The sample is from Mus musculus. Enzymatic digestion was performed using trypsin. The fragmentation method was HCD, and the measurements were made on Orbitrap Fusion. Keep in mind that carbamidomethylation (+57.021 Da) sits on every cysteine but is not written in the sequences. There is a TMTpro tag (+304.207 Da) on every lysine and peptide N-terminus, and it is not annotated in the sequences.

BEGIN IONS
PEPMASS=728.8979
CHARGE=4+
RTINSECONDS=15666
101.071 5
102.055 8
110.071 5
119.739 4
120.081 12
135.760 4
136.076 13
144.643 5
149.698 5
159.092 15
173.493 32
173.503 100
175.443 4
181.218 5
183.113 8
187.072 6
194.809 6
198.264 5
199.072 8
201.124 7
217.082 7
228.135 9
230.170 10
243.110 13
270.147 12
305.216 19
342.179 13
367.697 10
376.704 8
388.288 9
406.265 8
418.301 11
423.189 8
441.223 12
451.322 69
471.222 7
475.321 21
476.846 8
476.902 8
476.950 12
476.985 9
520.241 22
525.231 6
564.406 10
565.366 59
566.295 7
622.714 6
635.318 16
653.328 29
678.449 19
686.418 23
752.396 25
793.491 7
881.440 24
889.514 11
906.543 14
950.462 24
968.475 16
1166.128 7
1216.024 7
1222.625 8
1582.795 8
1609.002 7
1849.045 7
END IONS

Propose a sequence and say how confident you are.
TCSVESLSAINQVEALNNLNK
Assignment confidence: 99%
Not ruled out: nothing close

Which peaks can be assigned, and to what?
y1	451.322
y2	565.366
b3	653.328
b4	752.396
b6-18	950.462
b5	881.440
y3	678.449
tag ion	305.216
b3-18	635.318
b6	968.475
y5	906.543
int(NQV)	342.179
y5-17	889.514
imm E	102.055
b1	406.265
int(NQVE)	471.222
b2	566.295
imm Q	101.071

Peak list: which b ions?
b1, b2, b3, b4, b5 and b6.